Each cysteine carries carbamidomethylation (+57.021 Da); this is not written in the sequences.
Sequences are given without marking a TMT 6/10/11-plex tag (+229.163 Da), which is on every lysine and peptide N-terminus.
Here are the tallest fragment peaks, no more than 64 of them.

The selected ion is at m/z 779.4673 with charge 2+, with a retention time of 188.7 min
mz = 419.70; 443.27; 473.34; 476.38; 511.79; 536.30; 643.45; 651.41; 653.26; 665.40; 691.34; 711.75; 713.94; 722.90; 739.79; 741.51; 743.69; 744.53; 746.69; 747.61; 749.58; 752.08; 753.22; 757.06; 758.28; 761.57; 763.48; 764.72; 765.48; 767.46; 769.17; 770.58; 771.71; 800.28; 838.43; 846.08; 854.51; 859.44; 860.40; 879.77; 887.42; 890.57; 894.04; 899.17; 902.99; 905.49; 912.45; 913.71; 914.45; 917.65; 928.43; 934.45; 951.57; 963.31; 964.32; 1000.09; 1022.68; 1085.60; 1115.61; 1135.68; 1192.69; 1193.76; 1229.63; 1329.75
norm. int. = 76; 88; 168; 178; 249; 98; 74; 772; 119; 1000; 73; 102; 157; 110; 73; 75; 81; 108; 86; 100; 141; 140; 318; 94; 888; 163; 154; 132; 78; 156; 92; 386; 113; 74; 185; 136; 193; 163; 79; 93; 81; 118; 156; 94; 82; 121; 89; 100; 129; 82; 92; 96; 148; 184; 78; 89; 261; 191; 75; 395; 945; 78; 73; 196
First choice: VNPLGGAIALGHPL (high)
Modifications: only the fixed ones | Elemental formula: C69[13C]4H121N18[15N]O18 | Theoretical neutral mass: 1556.9242 Da | Bonds covered: 10 of 13 | Measured neutral mass: 1556.920 Da | Order taken from the database: P3-L4, P13-L14
Peak identities:
b2	443.27
y5	536.30
b4	653.26
b12(2+)	665.40
b6	767.46
p-H2O(2+)	770.58
b7	838.43
y10	905.49
b8-NH3	934.45
b8	951.57
b9	1022.68
y12	1115.61
b10	1135.68
b11	1192.69
b11 isotope	1193.76
y13	1229.63
b12	1329.75

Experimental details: Source organism: Rattus norvegicus. The sample: strain: Han Wistar (RjHan:WI); time: 12 weeks on diet; diet: CDAA and CSAA animals mixed in one TMT plex. Protein digestion was performed with trypsin. Precursors were fragmented using CID; instrument: Orbitrap Fusion Lumos. Expect fragment mass errors of up to 0.5 m/z.